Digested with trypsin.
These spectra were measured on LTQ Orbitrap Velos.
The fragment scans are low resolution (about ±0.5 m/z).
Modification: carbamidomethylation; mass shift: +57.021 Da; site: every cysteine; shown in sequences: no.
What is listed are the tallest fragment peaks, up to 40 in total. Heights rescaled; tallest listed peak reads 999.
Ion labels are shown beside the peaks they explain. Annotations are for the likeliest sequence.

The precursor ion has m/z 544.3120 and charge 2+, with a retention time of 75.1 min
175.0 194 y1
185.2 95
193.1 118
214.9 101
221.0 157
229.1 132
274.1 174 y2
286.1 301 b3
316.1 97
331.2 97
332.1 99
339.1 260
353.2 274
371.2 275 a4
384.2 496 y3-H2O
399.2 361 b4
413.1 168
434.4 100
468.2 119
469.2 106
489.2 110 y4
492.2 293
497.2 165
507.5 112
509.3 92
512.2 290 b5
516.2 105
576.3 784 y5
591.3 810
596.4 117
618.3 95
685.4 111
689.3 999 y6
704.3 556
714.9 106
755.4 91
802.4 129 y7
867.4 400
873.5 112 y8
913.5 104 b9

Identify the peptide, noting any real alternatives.
VDAILSSQVR, probability 0.99